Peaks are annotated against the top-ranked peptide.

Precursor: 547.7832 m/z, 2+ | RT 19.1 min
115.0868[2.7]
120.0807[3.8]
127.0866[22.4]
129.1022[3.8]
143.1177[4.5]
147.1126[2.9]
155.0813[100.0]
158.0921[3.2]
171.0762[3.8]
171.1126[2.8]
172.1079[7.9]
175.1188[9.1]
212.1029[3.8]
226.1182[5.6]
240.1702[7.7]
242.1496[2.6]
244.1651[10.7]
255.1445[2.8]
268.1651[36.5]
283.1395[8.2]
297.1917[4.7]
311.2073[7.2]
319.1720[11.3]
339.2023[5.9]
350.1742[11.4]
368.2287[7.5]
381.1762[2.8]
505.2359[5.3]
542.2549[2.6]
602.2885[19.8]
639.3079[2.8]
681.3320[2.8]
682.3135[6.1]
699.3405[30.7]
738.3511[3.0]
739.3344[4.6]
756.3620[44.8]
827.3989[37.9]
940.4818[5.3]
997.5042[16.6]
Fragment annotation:
* 175.1188 = y1 +R
* 319.1720 = y3 +SG
* 505.2359 = y5 +GE
* 602.2885 = y6 +P
* 699.3405 = y7 +P
* 350.1742 = y7 2+
* 756.3620 = y8 +G
* 827.3989 = y9 +A
* 940.4818 = y10 +L
* 997.5042 = y11 +G
* 155.0813 = b2 +PG
* 268.1651 = b3 +L
* 339.2023 = b4 +A
* 158.0921 = y1-NH3
* 681.3320 = y7-H2O
* 682.3135 = y7-NH3
* 738.3511 = y8-H2O
* 739.3344 = y8-NH3
* 127.0866 = a2
* 240.1702 = a3
* 311.2073 = a4
* 143.1177 = int(GL-CO)
* 171.1126 = int(GL)
* 226.1182 = int(AGP)
* 242.1496 = int(GLA)
* 381.1762 = int(PPGE)
Sequence: PGLAGPPGESGR (0.99)
Modified residues: none
Formula: C46H75N15O16
Explained intensity: 86%
Bonds covered: 9 of 11
Protein: Collagen alpha-1(I) chain (COL1A1, P02452)
Protein positions: 1003-1014
Protein's organism: Homo sapiens
Cleavage: one end was not made by the enzyme
Order not fixed by the main ion series: G8-E9, S10-G11

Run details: Sampled organism(s): Homo sapiens. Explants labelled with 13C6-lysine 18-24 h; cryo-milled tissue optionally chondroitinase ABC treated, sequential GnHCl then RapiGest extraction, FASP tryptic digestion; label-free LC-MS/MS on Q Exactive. Conditions of this sample: material: normal palmar fascia explant tissue; clinical group: normal (carpal tunnel surgery control). For digestion, trypsin was used. Data acquired on Q Exactive.